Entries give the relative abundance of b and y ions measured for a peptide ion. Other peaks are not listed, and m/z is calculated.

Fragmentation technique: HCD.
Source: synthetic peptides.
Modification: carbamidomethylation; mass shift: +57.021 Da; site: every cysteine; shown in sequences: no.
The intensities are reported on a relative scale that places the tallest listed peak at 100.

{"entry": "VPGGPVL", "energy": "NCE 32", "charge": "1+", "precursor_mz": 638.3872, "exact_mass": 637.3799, "peaks": [[197.128,27,"b2"],[254.150,13,"b3"],[311.171,23,"b4"],[328.223,30,"y3"],[385.245,14,"y4"],[408.224,41,"b5"],[442.266,3,"y5"],[507.293,24,"b6"],[539.319,100,"y6"]]}

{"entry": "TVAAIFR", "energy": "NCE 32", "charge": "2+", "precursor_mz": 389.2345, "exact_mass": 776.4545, "peaks": [[175.119,39,"y1"],[201.123,15,"b2"],[272.160,2,"b3"],[322.187,7,"y2"],[435.271,6,"y3"],[506.309,18,"y4"],[577.346,100,"y5"],[676.414,3,"y6"]]}

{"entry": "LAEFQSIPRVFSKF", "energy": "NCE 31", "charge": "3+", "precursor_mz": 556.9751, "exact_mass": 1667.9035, "peaks": [[166.086,15,"y1"],[185.128,100,"b2"],[294.181,16,"y2"],[314.171,24,"b3"],[381.213,11,"y3"],[440.756,28,"y7^2"],[461.239,4,"b4"],[497.298,7,"y8^2"],[528.282,5,"y4"],[540.814,24,"y9^2"],[604.843,33,"y10^2"],[627.350,1,"y5"],[676.330,2,"b6"],[678.377,47,"y11^2"],[742.898,41,"y12^2"],[778.417,44,"y13^2"],[783.451,4,"y6"],[880.504,97,"y7"],[993.588,10,"y8"],[1080.620,43,"y9"],[1208.679,11,"y10"],[1355.747,3,"y11"]]}

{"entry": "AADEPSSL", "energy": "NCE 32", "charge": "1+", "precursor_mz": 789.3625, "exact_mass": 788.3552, "peaks": [[132.102,2,"y1"],[143.081,8,"b2"],[219.134,14,"y2"],[258.108,29,"b3"],[306.166,12,"y3"],[387.151,11,"b4"],[403.219,100,"y4"],[484.204,2,"b5"],[532.261,2,"y5"],[658.268,2,"b7"]]}

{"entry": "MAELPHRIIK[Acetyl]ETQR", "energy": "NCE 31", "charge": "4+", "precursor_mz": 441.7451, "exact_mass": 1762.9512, "peaks": [[175.119,5,"y1"],[203.085,2,"b2"],[303.178,3,"y2"],[404.225,9,"y3"],[408.239,5,"y9^3"],[440.590,28,"y10^3"],[478.284,4,"y11^3"],[533.268,9,"y4"],[543.325,10,"y8^2"],[544.978,3,"y13^3"],[611.854,22,"y9^2"],[660.381,100,"y10^2"],[703.373,5,"y5"],[716.923,17,"y11^2"],[781.444,3,"y12^2"],[816.457,2,"y6"],[929.541,2,"y7"]]}

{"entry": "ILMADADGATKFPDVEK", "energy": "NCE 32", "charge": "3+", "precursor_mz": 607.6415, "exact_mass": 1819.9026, "peaks": [[147.113,34,"y1"],[227.175,75,"b2"],[276.155,18,"y2"],[358.216,6,"b3"],[375.224,22,"y3"],[429.253,6,"b4"],[490.251,5,"y4"],[546.290,17,"y10^2"],[587.304,46,"y5"],[603.804,9,"y11^2"],[639.322,27,"y12^2"],[696.836,42,"y13^2"],[723.850,5,"b14^2"],[732.354,62,"y14^2"],[734.372,28,"y6"],[797.875,100,"y15^2"],[854.417,36,"y16^2"],[862.467,14,"y7"],[963.515,27,"y8"],[1034.552,6,"y9"],[1091.573,28,"y10"],[1206.600,14,"y11"],[1277.637,9,"y12"],[1392.664,5,"y13"]]}

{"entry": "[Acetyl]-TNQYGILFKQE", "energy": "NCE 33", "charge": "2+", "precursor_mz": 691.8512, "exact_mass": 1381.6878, "peaks": [[148.060,21,"y1"],[258.108,70,"b2"],[276.119,40,"y2"],[386.167,70,"b3"],[404.214,100,"y3"],[549.230,45,"b4"],[551.282,31,"y4"],[554.295,4,"b9^2"],[606.252,62,"b5"],[664.366,29,"y5"],[719.336,17,"b6"],[777.451,8,"y6"],[834.472,29,"y7"],[997.535,17,"y8"]]}

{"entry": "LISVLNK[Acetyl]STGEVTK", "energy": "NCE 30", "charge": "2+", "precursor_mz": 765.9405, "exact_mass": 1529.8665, "peaks": [[147.113,25,"y1"],[227.175,44,"b2"],[248.160,17,"y2"],[314.207,31,"b3"],[347.229,26,"y3"],[413.276,9,"b4"],[533.293,10,"y5"],[559.806,25,"y10^2"],[634.341,26,"y6"],[709.398,8,"y13^2"],[721.373,60,"y7"],[891.478,69,"y8"],[1005.521,100,"y9"],[1118.605,85,"y10"],[1217.674,10,"y11"],[1283.721,8,"b12"],[1304.706,81,"y12"],[1384.768,10,"b13"]]}

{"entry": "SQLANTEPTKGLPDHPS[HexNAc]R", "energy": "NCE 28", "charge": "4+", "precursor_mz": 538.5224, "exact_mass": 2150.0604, "peaks": [[216.098,100,"b2"],[329.182,15,"b3"],[350.175,7,"y4^2"],[400.219,2,"b4"],[403.879,1,"y9^3"],[456.215,8,"y6^2"],[469.912,13,"y11^3"],[512.757,4,"y7^2"],[512.927,1,"y12^3"],[541.267,5,"y8^2"],[546.609,6,"y13^3"],[562.283,24,"y3"],[584.623,29,"y14^3"],[605.315,3,"y9^2"],[608.302,55,"y15^3"],[615.310,6,"b6"],[645.997,58,"y16^3"],[655.839,2,"y10^2"],[699.342,8,"y4"],[704.365,45,"y11^2"],[768.886,5,"y12^2"],[819.410,13,"y13^2"],[876.432,11,"y14^2"],[911.422,11,"y6"],[911.950,4,"y15^2"],[1081.527,2,"y8"]]}

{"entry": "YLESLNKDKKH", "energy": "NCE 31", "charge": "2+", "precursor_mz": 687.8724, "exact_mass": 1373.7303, "peaks": [[156.077,100,"y1"],[277.155,21,"b2"],[284.172,6,"y2"],[406.197,6,"b3"],[412.267,11,"y3"],[485.277,14,"y8^2"],[549.799,15,"y9^2"],[606.341,13,"y10^2"],[610.338,7,"b10^2"],[655.389,5,"y5"],[769.432,11,"y6"],[882.516,7,"y7"],[963.478,14,"b8"],[969.548,13,"y8"],[1091.573,11,"b9"],[1098.590,15,"y9"],[1219.668,39,"b10"]]}